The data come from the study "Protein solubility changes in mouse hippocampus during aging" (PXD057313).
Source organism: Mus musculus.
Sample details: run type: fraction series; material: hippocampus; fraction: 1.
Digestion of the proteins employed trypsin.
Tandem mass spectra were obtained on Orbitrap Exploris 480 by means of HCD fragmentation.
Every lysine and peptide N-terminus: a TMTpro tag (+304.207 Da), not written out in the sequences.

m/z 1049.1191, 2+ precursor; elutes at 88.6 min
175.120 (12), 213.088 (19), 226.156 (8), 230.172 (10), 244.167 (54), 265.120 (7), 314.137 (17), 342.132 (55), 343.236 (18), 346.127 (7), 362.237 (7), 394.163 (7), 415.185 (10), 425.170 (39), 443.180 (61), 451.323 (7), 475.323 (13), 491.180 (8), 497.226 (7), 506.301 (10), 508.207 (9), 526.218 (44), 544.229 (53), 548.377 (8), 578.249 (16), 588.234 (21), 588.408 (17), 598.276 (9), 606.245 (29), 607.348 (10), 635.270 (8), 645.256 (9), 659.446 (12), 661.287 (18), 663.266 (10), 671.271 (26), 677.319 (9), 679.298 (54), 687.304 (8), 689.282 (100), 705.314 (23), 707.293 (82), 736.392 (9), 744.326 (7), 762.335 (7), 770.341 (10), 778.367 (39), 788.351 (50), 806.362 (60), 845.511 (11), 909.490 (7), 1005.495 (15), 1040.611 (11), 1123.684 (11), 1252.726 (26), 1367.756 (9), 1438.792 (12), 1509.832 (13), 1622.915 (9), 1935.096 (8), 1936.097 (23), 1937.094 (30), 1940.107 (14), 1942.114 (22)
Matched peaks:
y1	175.120
b1	362.237
b2	475.323
b3	588.408
b4	659.446
b6	845.511
prec-NH3^2	1040.611
y8	1123.684
y9	1252.726
y10	1367.756
y11	1438.792
y12	1509.832
y13	1622.915
Leading candidate: GILAADESTGSIAKR [90%]
Calculated monoisotopic mass: 2096.2087 Da; Precursor error: +7.1 ppm; Backbone bonds with an ion: 8 of 14; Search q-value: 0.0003; Observed mass: 2096.224 Da; Order taken from the database: S8-K14